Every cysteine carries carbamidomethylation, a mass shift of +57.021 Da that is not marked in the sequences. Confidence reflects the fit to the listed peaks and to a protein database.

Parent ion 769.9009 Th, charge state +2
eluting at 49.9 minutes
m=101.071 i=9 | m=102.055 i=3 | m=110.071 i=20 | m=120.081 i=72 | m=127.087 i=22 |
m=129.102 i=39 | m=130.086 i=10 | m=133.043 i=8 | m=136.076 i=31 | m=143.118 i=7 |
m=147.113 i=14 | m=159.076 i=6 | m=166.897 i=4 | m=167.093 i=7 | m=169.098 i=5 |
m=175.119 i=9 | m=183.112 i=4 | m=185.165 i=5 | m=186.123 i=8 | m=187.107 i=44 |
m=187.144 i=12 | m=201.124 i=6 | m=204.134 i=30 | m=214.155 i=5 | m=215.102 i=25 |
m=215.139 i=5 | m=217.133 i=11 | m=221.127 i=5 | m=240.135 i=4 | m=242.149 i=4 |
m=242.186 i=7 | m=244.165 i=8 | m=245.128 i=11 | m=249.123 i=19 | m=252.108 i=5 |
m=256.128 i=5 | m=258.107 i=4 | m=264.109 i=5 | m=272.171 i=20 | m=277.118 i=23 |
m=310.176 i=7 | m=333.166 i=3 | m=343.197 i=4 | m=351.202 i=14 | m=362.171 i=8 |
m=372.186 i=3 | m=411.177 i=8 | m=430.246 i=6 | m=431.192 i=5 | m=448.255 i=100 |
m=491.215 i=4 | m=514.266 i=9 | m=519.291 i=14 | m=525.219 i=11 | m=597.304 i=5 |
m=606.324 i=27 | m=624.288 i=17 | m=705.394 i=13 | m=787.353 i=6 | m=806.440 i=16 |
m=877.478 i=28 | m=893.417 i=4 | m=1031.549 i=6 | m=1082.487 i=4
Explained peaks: 102.055 [immonium E], 120.081 [immonium F], 129.102 [y1-H2O], 130.086 [y1-NH3], 147.113 [y1], 159.076 [internal-SA], 169.098 [internal-AP], 183.112 [internal-TV-H2O], 186.123 [y2-H2O], 187.107 [a2], 201.124 [internal-TV], 204.134 [y2], 215.102 [b2], 217.133 [internal-PF-CO], 245.128 [internal-PF], 249.123 [internal-FE-CO], 256.128 [internal-SAP], 277.118 [internal-FE], 351.202 [y3], 362.171 [b3], 372.186 [internal-EK[+43.0058]A], 430.246 [y4-H2O], 448.255 [y4], 491.215 [b4], 519.291 [y5], 606.324 [y6], 705.394 [y7], 806.440 [y8], 877.478 [y9], 1031.549 [y10-NH3]
Proposed peptide: DVFEK[+43.0058]ATVSAPFGK
ID confidence: 90%
Runners-up: [+43.0058]-DVFEKATVSAPFGK - 10%
Same sequence; the site is what is uncertain.
Theoretical neutral mass: 1537.7777 Da
Precursor error: +6.2 ppm
Intensity explained: 67%
Backbone bonds with an ion: 12 of 13
Source protein: Plectin (PLEC, Q15149)
Residues: 3040-3053
Stretches of unproven order: D1-V2

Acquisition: Source organism: Homo sapiens. Protease: trypsin. The experiment used HCD for fragmentation.